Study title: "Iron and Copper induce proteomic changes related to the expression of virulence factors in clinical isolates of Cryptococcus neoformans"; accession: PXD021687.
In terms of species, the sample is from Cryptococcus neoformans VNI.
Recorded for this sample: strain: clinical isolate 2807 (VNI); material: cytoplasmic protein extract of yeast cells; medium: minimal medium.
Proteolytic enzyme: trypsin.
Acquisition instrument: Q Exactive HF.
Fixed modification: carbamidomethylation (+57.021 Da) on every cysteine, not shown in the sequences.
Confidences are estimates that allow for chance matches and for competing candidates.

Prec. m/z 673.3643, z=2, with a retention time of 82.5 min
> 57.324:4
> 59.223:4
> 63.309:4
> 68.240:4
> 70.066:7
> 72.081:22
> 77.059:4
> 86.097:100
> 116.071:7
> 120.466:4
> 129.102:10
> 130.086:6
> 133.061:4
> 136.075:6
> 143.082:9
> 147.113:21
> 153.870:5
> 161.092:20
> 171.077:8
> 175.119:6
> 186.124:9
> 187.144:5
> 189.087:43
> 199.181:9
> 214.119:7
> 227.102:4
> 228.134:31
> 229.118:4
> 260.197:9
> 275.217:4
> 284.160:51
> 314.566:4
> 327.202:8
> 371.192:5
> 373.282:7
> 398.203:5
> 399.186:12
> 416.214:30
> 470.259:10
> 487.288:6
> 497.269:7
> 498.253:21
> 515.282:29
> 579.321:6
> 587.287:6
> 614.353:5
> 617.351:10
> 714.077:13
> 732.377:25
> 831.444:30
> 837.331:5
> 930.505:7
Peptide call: STLNVVDEDIIK [near certain]
Mods: none; Chemical formula: C58H100N14O22; Mass error: +0.3 ppm; Bond coverage: 8 of 11; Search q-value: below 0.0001; Species: Cryptococcus neoformans; Order taken from the database: S1-T2, L3-N4, E8-D9
Identified fragments: 72.081 [imm(V)] | 86.097 [imm(L/I)] | 129.102 [y1-H2O] | 130.086 [y1-NH3] | 147.113 [y1] | 161.092 [a2] | 171.077 [b2-H2O] | 186.124 [internal-NV-CO] | 189.087 [b2] | 214.119 [internal-NV] | 228.134 [internal-LN] | 229.118 [internal-DI] | 260.197 [y2] | 284.160 [b3-H2O] | 327.202 [internal-LNV] | 373.282 [y3] | 398.203 [b4-H2O] | 399.186 [b4-NH3] | 416.214 [b4] | 487.288 [a5] | 497.269 [b5-H2O] | 498.253 [b5-NH3] | 515.282 [b5] | 579.321 [y10++] | 614.353 [b6] | 617.351 [y5] | 732.377 [y6] | 831.444 [y7] | 930.505 [y8]